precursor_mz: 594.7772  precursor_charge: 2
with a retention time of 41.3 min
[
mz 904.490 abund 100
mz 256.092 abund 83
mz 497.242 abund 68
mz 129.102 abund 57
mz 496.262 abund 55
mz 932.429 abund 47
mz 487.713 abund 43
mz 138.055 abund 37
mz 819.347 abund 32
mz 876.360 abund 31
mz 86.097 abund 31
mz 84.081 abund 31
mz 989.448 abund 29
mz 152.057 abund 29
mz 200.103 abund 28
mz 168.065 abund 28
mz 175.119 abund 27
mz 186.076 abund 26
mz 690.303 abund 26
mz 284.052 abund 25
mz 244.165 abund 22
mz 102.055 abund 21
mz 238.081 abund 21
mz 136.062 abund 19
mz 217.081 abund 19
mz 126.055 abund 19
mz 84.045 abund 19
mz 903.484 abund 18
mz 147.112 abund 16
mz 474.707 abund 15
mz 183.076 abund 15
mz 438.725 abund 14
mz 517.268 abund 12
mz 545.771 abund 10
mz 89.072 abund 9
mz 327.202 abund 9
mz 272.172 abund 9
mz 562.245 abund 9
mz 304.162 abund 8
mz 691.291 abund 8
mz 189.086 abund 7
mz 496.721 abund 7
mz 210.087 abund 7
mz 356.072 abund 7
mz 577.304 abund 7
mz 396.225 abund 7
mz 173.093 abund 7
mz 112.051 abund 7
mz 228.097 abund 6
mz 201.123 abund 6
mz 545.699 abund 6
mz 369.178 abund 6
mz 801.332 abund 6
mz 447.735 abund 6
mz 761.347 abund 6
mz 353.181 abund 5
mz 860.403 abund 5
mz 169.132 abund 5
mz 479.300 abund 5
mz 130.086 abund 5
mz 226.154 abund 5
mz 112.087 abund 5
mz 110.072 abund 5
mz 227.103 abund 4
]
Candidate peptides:
- AQLGQEEEER 99%
Modified residues: none | Elemental formula: C47H77N15O21 | Theoretical neutral mass: 1187.5418 Da | Share of listed intensity explained: 22% | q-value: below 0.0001 | Observed mass: 1187.540 Da
Interpreted peaks:
84.045,imm. E-18
86.097,imm. L/I
102.055,imm. E
112.087,imm. R-17
175.119,y1
183.076,b2-17
200.103,b2
304.162,y2
353.181,b4-17
562.245,y4
691.291,y5
801.332,y6-18
819.347,y6
876.360,y7
989.448,y8

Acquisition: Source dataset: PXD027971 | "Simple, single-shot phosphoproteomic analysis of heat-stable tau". The study's record names Macaca mulatta and Rattus norvegicus. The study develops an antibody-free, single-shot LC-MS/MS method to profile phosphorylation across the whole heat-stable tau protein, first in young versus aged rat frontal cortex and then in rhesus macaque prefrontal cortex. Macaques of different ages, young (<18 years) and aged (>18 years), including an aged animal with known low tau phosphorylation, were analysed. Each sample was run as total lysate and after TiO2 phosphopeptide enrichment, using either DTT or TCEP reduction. Conditions of this sample: material: dorsolateral prefrontal cortex; time: 15.5 years of age; age group: young; extract: heat-stable fraction, TiO2 phosphopeptide enrichment. Proteolytic enzyme: trypsin. Recorded on Q Exactive.